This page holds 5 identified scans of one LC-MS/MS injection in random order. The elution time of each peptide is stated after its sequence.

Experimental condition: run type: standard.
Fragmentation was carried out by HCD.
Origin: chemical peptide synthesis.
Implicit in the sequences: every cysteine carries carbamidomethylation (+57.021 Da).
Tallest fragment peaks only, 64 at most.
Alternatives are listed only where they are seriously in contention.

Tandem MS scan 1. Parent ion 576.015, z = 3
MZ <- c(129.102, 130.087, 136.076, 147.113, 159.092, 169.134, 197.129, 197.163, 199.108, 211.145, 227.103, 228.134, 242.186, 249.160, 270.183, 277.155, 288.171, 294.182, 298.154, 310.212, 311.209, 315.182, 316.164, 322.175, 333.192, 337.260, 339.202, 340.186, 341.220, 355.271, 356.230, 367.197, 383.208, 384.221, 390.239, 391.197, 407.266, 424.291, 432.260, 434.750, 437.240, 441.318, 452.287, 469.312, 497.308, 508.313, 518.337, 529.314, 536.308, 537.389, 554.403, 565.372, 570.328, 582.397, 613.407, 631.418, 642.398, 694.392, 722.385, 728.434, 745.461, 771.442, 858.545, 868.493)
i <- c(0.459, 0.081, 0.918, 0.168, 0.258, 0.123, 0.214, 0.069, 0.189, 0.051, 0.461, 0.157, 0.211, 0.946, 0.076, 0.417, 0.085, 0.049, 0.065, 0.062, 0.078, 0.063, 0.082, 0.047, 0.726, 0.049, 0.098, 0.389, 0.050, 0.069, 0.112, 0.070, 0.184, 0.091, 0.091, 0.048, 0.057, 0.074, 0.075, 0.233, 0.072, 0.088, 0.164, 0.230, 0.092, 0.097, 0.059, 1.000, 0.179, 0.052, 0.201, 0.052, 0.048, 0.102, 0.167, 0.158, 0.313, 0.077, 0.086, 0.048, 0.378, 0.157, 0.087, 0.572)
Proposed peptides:
- YIIKLNIPELPVWK (confidence 99%)
Fragment annotation:
- 147.113: y(1)
- 333.192: y(2)
- 432.260: y(3)
- 529.314: y(4)
- 642.398: y(5)
- 771.442: y(6)
- 868.493: y(7)
- 434.750: y(7)^2
- 277.155: b(2)
- 390.239: b(3)
- 518.337: b(4)
- 631.418: b(5)
- 745.461: b(6)
- 858.545: b(7)
- 129.102: y(1)-18
- 130.087: y(1)-17
- 315.182: y(2)-18
- 316.164: y(2)-17
- 613.407: b(5)-18
- 728.434: b(6)-17
- 249.160: a(2)
- 169.134: internal-PV-28
- 197.129: internal-PV
- 199.108: internal-PE-28
- 211.145: internal-IP
- 227.103: internal-PE
- 228.134: internal-LN
- 242.186: internal-IK
- 310.212: internal-LPV
- 322.175: internal-IPE-18
- 340.186: internal-IPE
- 341.220: internal-LNI
- 355.271: internal-IIK
- 356.230: internal-KLN
- 383.208: internal-PVW
- 437.240: internal-PELP
- 469.312: internal-IKLN
- 536.308: internal-PELPV
- 722.385: internal-PELPVW
- 136.076: Imm-Y
- 159.092: Imm-W
Eluted at 54.7 min

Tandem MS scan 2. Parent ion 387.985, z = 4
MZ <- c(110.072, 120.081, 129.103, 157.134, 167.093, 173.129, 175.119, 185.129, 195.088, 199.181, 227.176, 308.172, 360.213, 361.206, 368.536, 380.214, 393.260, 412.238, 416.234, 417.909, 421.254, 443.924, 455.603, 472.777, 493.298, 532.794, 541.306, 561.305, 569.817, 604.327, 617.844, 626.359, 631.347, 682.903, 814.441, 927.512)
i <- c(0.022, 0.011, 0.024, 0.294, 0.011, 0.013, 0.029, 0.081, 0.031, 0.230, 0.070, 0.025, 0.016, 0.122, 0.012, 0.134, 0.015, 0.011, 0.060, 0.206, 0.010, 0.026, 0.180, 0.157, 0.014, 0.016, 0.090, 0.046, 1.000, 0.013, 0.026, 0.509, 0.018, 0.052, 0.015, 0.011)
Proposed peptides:
- ALLLGHLARGLCVR (confidence 99%)
Fragment annotation:
- 175.119: y(1)
- 604.327: y(5)
- 416.234: y(7)^2
- 472.777: y(8)^2
- 541.306: y(9)^2
- 361.206: y(9)^3
- 569.817: y(10)^2
- 380.214: y(10)^3
- 626.359: y(11)^2
- 417.909: y(11)^3
- 682.903: y(12)^2
- 455.603: y(12)^3
- 493.298: y(13)^3
- 185.129: b(2)
- 814.441: y(7)-17
- 927.512: y(8)-17
- 532.794: y(9)-17^2
- 561.305: y(10)-17^2
- 617.844: y(11)-17^2
- 157.134: a(2)
- 167.093: internal-GH-28
- 195.088: internal-GH
- 199.181: internal-LL-28
- 227.176: internal-LL
- 308.172: internal-LGH
- 421.254: internal-LLGH
- 110.072: Imm-H
Eluted at 38.6 min

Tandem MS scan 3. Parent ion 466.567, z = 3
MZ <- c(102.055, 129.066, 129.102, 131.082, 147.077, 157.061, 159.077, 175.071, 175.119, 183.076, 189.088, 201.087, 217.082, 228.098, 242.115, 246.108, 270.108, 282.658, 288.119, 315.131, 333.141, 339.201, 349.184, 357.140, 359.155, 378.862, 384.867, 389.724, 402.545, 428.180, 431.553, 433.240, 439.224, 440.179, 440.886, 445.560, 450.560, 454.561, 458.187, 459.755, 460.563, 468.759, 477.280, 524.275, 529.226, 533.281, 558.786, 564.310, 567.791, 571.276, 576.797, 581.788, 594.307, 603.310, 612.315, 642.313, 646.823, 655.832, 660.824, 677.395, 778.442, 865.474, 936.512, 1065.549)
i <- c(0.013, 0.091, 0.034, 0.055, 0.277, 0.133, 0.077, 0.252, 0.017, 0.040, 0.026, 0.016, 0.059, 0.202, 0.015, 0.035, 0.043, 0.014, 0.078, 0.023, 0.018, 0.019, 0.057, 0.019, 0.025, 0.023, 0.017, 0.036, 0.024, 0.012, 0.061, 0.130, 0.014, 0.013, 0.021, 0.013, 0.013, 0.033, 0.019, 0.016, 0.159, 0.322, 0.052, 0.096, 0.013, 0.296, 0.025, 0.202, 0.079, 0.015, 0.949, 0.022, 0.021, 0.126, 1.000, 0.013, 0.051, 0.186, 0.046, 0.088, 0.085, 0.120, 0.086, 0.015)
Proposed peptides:
- SSASEASTISKSSR (confidence 99%)
Fragment annotation:
- 175.119: y(1)
- 349.184: y(3)
- 477.280: y(4)
- 564.310: y(5)
- 282.658: y(5)^2
- 677.395: y(6)
- 339.201: y(6)^2
- 778.442: y(7)
- 389.724: y(7)^2
- 865.474: y(8)
- 433.240: y(8)^2
- 936.512: y(9)
- 468.759: y(9)^2
- 1065.549: y(10)
- 533.281: y(10)^2
- 576.797: y(11)^2
- 384.867: y(11)^3
- 612.315: y(12)^2
- 655.832: y(13)^2
- 175.071: b(2)
- 246.108: b(3)
- 333.141: b(4)
- 459.755: y(9)-18^2
- 524.275: y(10)-18^2
- 567.791: y(11)-18^2
- 603.310: y(12)-18^2
- 646.823: y(13)-18^2
- 157.061: b(2)-18
- 228.098: b(3)-18
- 315.131: b(4)-18
- 147.077: a(2)
- 460.563: p-18^3
- 131.082: internal-SA-28
- 159.077: internal-SA
- 183.076: internal-EA-18
- 189.088: internal-ST
- 201.087: internal-EA
- 217.082: internal-SE
- 270.108: internal-ASE-18
- 288.119: internal-ASE
- 359.155: internal-ASEA
- 102.055: Imm-E
Eluted at 13.1 min

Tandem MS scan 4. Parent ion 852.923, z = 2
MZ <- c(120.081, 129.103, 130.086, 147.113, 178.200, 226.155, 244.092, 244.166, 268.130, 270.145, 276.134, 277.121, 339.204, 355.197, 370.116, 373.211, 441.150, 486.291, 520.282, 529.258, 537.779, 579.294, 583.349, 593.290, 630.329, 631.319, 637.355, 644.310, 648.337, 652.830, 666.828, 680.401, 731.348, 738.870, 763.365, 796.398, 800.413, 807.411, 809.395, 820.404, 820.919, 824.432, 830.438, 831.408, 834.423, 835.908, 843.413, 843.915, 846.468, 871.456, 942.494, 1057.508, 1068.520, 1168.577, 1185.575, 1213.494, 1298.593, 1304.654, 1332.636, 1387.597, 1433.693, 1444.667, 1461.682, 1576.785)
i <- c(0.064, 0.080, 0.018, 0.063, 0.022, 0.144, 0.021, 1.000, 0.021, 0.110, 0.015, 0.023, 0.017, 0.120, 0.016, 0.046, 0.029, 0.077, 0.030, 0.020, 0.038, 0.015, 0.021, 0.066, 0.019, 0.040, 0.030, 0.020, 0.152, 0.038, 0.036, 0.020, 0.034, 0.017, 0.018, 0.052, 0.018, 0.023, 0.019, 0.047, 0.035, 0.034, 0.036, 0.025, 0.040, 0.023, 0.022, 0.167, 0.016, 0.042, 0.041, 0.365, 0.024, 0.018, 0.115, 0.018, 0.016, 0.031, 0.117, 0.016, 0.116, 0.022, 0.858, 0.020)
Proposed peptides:
- FGLYRYAADQFEPK (confidence 99%)
Fragment annotation:
- 147.113: y(1)
- 244.166: y(2)
- 373.211: y(3)
- 520.282: y(4)
- 648.337: y(5)
- 763.365: y(6)
- 1068.520: y(9)
- 637.355: b(5)
- 800.413: b(6)
- 871.456: b(7)
- 942.494: b(8)
- 1057.508: b(9)
- 529.258: b(9)^2
- 1185.575: b(10)
- 593.290: b(10)^2
- 1332.636: b(11)
- 666.828: b(11)^2
- 1461.682: b(12)
- 731.348: b(12)^2
- 129.103: y(1)-18
- 130.086: y(1)-17
- 226.155: y(2)-18
- 355.197: y(3)-18
- 630.329: y(5)-18
- 631.319: y(5)-17
- 1444.667: b(12)-17
- 1304.654: a(11)
- 1433.693: a(12)
- 843.915: p-18^2
- 244.092: internal-DQ
- 276.134: internal-QF
- 277.121: internal-FE
- 120.081: Imm-F
Eluted at 38.1 min

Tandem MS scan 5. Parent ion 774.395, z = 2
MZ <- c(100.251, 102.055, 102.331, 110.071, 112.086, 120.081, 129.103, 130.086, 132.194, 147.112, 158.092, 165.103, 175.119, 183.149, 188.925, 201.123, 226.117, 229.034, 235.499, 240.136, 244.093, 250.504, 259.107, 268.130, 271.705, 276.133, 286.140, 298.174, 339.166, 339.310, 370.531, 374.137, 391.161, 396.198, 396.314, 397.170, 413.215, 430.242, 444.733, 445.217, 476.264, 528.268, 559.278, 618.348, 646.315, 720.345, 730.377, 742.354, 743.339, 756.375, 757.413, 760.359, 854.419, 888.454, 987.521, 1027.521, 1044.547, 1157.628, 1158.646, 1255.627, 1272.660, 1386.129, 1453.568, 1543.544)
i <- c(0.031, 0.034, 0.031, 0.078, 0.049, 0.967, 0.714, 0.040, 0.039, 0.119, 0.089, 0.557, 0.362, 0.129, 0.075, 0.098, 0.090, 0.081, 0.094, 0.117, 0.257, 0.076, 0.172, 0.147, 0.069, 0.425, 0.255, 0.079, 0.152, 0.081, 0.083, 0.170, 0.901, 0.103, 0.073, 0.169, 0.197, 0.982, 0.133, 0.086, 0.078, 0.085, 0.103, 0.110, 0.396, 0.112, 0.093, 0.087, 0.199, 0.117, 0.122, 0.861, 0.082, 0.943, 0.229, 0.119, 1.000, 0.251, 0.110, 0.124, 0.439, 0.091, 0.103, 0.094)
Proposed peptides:
- FQDLGVKNSEPSAR (confidence 99%)
Fragment annotation:
- 175.119: y(1)
- 430.242: y(4)
- 559.278: y(5)
- 646.315: y(6)
- 760.359: y(7)
- 888.454: y(8)
- 444.733: y(8)^2
- 987.521: y(9)
- 1044.547: y(10)
- 1157.628: y(11)
- 1272.660: y(12)
- 276.133: b(2)
- 391.161: b(3)
- 158.092: y(1)-17
- 413.215: y(4)-17
- 742.354: y(7)-18
- 743.339: y(7)-17
- 1027.521: y(10)-17
- 1255.627: y(12)-17
- 259.107: b(2)-17
- 374.137: b(3)-17
- 244.093: internal-QD
- 286.140: internal-DLG
- 102.055: Imm-E
- 112.086: Imm-R-17
- 120.081: Imm-F
Eluted at 23.0 min